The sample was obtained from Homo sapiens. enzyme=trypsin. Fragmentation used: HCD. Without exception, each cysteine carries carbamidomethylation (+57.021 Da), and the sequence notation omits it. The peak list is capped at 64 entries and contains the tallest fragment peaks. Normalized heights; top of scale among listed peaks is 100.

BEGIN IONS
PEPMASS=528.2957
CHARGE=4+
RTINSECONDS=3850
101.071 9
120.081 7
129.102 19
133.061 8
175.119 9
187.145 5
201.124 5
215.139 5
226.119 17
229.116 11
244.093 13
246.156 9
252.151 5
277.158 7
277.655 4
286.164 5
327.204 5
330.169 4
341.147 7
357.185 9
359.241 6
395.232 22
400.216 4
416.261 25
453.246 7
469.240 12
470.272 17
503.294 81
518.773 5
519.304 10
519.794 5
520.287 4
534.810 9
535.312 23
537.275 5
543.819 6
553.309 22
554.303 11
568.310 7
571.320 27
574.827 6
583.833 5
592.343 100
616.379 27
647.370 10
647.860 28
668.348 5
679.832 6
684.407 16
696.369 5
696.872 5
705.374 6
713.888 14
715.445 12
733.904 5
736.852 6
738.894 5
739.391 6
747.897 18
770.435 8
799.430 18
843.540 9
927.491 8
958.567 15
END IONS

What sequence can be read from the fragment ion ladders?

From precursor m/z 528.2957 and charge 4+, the neutral mass comes to 2109.154 Da.

Here is the y series, read from the C-terminus and starting from water plus a proton (19.018):
y1 175.119: +156.101 = R
y2 246.156: +71.037 = A
y3 359.241: +113.085 = L/I
y4 416.261: +57.020 = G
y5 503.294: +87.033 = S
y6 616.379: +113.085 = L/I
y7 715.445: +99.066 = V
y8 843.540: +128.095 = K
y9 958.567: +115.027 = D
Delta mass, final y ion to intact peptide (MH+): 1151.59 = a stretch of undetermined residues

Start at 1.007 (a proton) and follow the b series from the N-terminus:
b(n) 357.185: +356.178 = a stretch of undetermined residues
b(n) 470.272: +113.087 = L/I
b(n) 571.320: +101.048 = T
b(n) 684.407: +113.087 = L/I
b(n) 799.430: +115.023 = D
b(n) 927.491: +128.061 = Q

b 927.491 plus y 958.567 differs from the neutral mass plus two protons by 225.11 = a gap, perhaps P + Q

Putting the steps together: [gap 356.178]LTLDQ[gap 225.11]DKVLSGLAR. This is not a full sequence. Leu and Ile weigh the same, so both are written L.

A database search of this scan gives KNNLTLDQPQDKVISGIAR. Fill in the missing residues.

356.178: KNN, 356.181 by calculation
225.11: PQ, 225.111 by calculation
Peptide mass: 2109.154 Da (calculated).

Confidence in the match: 0.99
Fragment annotation: y11++ (592.343); y5 (503.294); y12-NH3++ (647.860); y6 (616.379); b5 (571.320); y4 (416.261); y11+++ (395.232); b5-H2O (553.309); b13++ (747.897); b7 (799.430); b4 (470.272); b2-NH3 (226.119); b6 (684.407); y9 (958.567); y13++ (713.888); internal DQ (244.093); y7 (715.445); internal PQDK (469.240); internal LD (229.116); y12-H2O++ (647.370); y8 (843.540); y2 (246.156); Imm-Q (101.071); y10-H2O++ (534.810); y1 (175.119); b3 (357.185); b8 (927.491); y14++ (770.435); b5-H2O++ (277.158); internal PQDKV (568.310); b4-NH3 (453.246); internal DQP (341.147); y10++ (543.819); y3 (359.241); b13-NH3++ (739.391); y13-NH3++ (705.374); y5++ (252.151); b5++ (286.164); internal LT-CO (187.145); internal IS (201.124); internal LT (215.139); y11-NH3++ (583.833); b13-H2O++ (738.894); b7++ (400.216)